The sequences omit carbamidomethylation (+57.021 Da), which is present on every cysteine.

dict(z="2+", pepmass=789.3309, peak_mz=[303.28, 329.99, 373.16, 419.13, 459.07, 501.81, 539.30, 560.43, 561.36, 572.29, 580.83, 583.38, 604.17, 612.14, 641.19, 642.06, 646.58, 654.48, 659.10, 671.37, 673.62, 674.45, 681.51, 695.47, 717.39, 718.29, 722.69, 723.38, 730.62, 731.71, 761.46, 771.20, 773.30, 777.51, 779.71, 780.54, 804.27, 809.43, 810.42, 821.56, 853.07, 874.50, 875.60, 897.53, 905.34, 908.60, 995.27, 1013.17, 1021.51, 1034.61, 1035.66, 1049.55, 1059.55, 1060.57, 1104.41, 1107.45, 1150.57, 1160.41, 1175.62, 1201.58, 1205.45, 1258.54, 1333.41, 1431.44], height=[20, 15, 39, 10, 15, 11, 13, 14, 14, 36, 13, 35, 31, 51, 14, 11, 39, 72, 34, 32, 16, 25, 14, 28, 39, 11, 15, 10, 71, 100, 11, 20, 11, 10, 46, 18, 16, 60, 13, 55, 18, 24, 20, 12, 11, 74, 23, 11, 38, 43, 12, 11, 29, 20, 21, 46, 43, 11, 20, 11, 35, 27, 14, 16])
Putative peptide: S[+79.9663]MEELSNPAYSAAK
Chance of being right: 99%
Mods: phosphorylation on S1 | Elemental formula: C63H101N16O27PS | Calculated monoisotopic mass: 1576.6480 Da | Precursor error: -0.5 ppm | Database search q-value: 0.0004 | Precursor neutral mass: 1576.647 Da
Fragment annotation: 329.99 = b3-H3PO4+, 459.07 = b4-H3PO4+, 539.30 = y5+, 572.29 = b5-H3PO4+, 773.30 = b7-H3PO4+, 821.56 = y8+, 908.60 = y9+, 1021.51 = y10+, 1104.41 = b10-H3PO4+, 1150.57 = y11+, 1431.44 = b13+

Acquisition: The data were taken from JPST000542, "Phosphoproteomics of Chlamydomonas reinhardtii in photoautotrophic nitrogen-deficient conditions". The sample: organism: Chlamydomonas reinhardtii; material: cells; medium: photoautotrophic, nitrogen-deficient, air with 5% CO2. Peptides were generated by digestion with trypsin. Instrument = LTQ Orbitrap. The fragment scans are low resolution (about ±0.5 m/z).